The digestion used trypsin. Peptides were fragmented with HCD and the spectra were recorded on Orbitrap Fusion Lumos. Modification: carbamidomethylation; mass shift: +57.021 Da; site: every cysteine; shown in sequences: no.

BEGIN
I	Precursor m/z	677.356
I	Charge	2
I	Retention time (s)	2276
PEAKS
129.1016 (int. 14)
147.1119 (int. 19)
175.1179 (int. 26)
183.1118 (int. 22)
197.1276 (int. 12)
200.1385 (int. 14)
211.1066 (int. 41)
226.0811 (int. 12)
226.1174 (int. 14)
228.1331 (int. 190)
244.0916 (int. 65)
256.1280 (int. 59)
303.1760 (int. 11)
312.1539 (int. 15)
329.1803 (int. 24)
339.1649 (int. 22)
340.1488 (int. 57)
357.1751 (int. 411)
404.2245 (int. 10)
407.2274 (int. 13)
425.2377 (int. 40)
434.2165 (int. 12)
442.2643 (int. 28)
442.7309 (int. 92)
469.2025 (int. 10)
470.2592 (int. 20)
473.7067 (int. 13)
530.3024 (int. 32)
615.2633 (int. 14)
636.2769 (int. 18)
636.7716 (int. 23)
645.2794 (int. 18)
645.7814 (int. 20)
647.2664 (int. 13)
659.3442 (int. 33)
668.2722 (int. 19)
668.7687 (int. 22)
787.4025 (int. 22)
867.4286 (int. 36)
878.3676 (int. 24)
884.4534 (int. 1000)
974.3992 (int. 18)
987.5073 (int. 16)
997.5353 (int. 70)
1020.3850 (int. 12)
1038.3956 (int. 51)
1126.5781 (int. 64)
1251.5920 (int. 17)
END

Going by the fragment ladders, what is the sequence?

The precursor ion at m/z 677.356 carries charge 2+, so its neutral mass is 1352.697 Da.

Here is the y series, read from the C-terminus and starting from water plus a proton (19.018):
y1 175.1179: +156.1001 = R
y2 303.1760: +128.0581 = Q
y4 530.3024: +227.1264 = a gap that fits A + R, or L/I + N, or Q + V (order open)
y5 659.3442: +129.0418 = E
y6 787.4025: +128.0583 = Q
y7 884.4534: +97.0509 = P
y8 997.5353: +113.0819 = L/I
y9 1126.5781: +129.0428 = E
Whole peptide (MH+) minus the last y ion: 227.13 = a gap that fits A + R, or L/I + N, or Q + V (order open)

The b ladder begins at 1.007 (a proton) and is read from the N-terminus:
b2 228.1331: +227.1258 = a gap that fits A + R, or L/I + N, or Q + V (order open)
b3 357.1751: +129.0420 = E
b4 470.2592: +113.0841 = L/I

The steps fix [227.1258 Da]ELPQE[227.1264 Da]QR, where a mass stands for residues that they leave open. Read L as L or I.

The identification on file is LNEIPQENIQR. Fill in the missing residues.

Gap 227.1258 -> LN (227.127)
Gap 227.1264 -> NI (227.127)
Peptide mass: 1352.705 Da (calculated).

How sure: 99%
Fragment assignments:
  175.1179 y1
  303.1760 y2
  530.3024 y4
  659.3442 y5
  787.4025 y6
  884.4534 y7
  442.7309 y7^2
  997.5353 y8
  1126.5781 y9
  228.1331 b2
  357.1751 b3
  470.2592 b4
  867.4286 y7-17
  434.2165 y7-17^2
  211.1066 b2-17
  339.1649 b3-18
  340.1488 b3-17
  200.1385 a2
  329.1803 a3
  442.2643 a4
  226.0811 NE-18 internal
  226.1174 PQ internal
  244.0916 NE internal
  469.2025 PQEN internal